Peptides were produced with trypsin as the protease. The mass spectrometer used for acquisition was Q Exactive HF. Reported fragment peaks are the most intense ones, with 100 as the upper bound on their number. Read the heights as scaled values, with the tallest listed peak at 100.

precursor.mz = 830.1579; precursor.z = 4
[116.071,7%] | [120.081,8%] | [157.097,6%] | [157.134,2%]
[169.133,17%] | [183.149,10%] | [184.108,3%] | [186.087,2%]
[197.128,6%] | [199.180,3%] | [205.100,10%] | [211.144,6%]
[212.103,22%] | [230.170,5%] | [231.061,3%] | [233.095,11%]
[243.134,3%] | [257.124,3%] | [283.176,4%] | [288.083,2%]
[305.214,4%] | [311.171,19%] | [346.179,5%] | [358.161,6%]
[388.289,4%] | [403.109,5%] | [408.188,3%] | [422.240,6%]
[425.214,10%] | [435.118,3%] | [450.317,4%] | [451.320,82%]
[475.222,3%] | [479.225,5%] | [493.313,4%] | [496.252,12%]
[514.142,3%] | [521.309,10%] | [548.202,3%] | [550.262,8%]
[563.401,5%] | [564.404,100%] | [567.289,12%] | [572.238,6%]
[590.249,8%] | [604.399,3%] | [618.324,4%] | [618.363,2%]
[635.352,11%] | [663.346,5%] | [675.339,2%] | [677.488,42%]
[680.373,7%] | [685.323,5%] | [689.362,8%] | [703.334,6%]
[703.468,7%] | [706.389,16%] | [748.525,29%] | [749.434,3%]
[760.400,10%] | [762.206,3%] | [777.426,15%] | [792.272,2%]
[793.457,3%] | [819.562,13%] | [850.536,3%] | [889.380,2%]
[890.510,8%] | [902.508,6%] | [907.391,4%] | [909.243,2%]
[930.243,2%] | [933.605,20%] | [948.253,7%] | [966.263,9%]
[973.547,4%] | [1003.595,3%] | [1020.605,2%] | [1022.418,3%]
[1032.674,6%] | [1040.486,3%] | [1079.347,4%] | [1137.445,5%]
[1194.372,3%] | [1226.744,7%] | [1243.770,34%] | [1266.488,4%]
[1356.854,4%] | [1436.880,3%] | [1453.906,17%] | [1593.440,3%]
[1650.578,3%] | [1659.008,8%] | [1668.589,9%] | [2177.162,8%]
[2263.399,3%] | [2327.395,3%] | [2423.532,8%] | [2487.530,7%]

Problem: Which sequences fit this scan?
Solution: TMLEDLGM(+15.99)DDEGDDDPVPLPNVNAAILK(+304.21) (prob. 99%)

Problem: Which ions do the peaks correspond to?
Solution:
- 451.320: y1
- 564.404: y2
- 677.488: y3
- 748.525: y4
- 819.562: y5
- 933.605: y6
- 1032.674: y7
- 1243.770: y9
- 1356.854: y10
- 1453.906: y11
- 233.095: b2
- 346.179: b3
- 475.222: b4
- 590.249: b5
- 703.334: b6
- 907.391: b8
- 1022.418: b9
- 1137.445: b10
- 1266.488: b11
- 1668.589: b15
- 1226.744: y9-NH3
- 1436.880: y11-NH3
- 572.238: b5-H2O
- 685.323: b6-H2O
- 889.380: b8-H2O
- 1650.578: b15-H2O
- 205.100: a2
- 675.339: a6
- 169.133: int(PV-CO)
- 183.149: int(PL-CO)
- 184.108: int(PN-CO)
- 186.087: int(NA)
- 197.128: int(PV)
- 211.144: int(PL)
- 212.103: int(PN)
- 231.061: int(DD)
- 243.134: int(LE)
- 257.124: int(NAA)
- 288.083: int(GDD)
- 311.171: int(PNV)
- 358.161: int(LED)
- 403.109: int(GDDD)
- 422.240: int(PLPN)
- 425.214: int(PNVN)
- 435.118: int(GM(+15.99)DD)
- 496.252: int(PNVNA)
- 521.309: int(PLPNV)
- 567.289: int(PNVNAA)
- 618.363: int(PVPLPN)
- 635.352: int(PLPNVN)
- 305.214: tag ion